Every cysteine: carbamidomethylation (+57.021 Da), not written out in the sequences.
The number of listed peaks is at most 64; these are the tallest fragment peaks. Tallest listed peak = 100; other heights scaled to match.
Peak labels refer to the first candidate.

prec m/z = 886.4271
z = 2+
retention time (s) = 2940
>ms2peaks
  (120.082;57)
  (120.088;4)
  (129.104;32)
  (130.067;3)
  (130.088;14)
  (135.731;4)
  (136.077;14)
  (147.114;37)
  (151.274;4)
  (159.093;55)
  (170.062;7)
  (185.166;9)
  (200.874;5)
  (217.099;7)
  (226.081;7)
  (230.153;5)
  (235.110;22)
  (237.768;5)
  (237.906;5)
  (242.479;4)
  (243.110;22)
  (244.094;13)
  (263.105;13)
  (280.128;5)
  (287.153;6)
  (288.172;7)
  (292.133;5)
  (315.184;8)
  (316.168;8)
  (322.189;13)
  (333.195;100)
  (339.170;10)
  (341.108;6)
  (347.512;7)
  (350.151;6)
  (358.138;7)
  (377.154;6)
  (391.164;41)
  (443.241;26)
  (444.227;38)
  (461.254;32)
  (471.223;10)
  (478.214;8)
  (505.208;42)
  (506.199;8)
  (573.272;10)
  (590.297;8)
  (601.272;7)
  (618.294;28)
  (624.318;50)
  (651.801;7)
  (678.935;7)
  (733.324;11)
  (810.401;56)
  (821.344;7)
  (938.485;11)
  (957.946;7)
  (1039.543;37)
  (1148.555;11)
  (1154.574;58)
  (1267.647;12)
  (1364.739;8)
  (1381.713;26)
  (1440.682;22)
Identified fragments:
147.114 y1
333.195 y2
461.254 y3
624.318 y4
810.401 y5
938.485 y6
1039.543 y7
1154.574 y8
1267.647 y9
1381.713 y10
263.105 b2
391.164 b3
505.208 b4
618.294 b5
733.324 b6
1148.555 b9
129.104 y1-H2O
130.088 y1-NH3
315.184 y2-H2O
316.168 y2-NH3
443.241 y3-H2O
444.227 y3-NH3
601.272 b5-NH3
235.110 a2
590.297 a5
230.153 internal-TK
243.110 internal-QN
244.094 internal-DQ
292.133 internal-YQ
350.151 internal-WY
358.138 internal-DQN
471.223 internal-DQNL
478.214 internal-WYQ
120.082 Imm-F
136.077 Imm-Y
159.093 Imm-W
Top hit: FDQNLDTKWYQWK (very strong, 99%)
Mods: none; Chemical formula: C84H114N20O23; Monoisotopic mass: 1770.8366 Da; Precursor mass error: +1.7 ppm; Matched intensity: 82%; Cleavages seen: 11 of 12; Protein: Cathepsin L2 (CTSV, O60911); Species: Homo sapiens; Stretches of unproven order: F1-D2

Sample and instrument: Organism of origin: Homo sapiens. Digested with trypsin. These are HCD spectra.